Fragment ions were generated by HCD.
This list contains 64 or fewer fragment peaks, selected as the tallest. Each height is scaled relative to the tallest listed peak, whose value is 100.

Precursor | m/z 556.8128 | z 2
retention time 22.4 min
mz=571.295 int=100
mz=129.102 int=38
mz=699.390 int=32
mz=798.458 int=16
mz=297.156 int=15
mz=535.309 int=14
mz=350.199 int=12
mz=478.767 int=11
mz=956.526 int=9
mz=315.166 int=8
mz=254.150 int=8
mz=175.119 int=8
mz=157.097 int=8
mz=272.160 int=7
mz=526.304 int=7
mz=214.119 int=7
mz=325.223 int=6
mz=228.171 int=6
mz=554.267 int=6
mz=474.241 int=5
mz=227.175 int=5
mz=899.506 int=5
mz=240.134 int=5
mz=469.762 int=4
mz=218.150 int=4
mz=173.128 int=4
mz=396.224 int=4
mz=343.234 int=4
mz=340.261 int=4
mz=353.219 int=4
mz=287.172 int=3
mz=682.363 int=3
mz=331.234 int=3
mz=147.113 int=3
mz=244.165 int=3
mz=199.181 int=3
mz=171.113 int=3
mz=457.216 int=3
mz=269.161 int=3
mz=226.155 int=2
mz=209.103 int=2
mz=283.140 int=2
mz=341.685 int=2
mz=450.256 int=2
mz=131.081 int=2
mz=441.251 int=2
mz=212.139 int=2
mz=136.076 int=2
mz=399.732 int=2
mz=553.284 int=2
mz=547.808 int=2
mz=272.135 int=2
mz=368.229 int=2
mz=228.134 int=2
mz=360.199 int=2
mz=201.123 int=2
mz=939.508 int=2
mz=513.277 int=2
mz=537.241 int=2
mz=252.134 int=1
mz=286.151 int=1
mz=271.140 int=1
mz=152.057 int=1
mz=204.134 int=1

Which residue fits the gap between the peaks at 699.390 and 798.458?
Measured gap 99.068 versus residue mass 99.068: a match to valine (V).

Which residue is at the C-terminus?
Arginine (R)

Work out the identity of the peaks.
175.119 y1 +R
360.199 y3 +AN
474.241 y4 +N
571.295 y5 +P
286.151 y5(2+)
699.390 y6 +K
350.199 y6(2+)
798.458 y7 +V
399.732 y7(2+)
899.506 y8 +T
450.256 y8(2+)
956.526 y9 +G
478.767 y9(2+)
157.097 b1 +[Carbamyl]-L
214.119 b2 +G
315.166 b3 +T
272.135 y2-NH3
457.216 y4-NH3
554.267 y5-NH3
682.363 y6-NH3
341.685 y6-NH3(2+)
441.251 y8-H2O(2+)
939.508 y9-NH3
297.156 b3-H2O
396.224 b4-H2O
129.102 a1
287.172 a3
547.808 precursor-H2O(2+)
173.128 int(TV-CO)
201.123 int(TV)
226.155 int(KP)
228.171 int(VK)
283.140 int(PNA)
325.223 int(VKP)

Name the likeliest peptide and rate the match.
[Carbamyl]-LGTVKPNANR
Match probability: 0.99
Alternatives: n/a

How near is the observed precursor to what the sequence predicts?
Since the calculated m/z is 556.8122, the error works out to +1.1 ppm.

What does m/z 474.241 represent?
m/z 474.241 represents y4, namely the last 4 residues (NANR), charge 1+.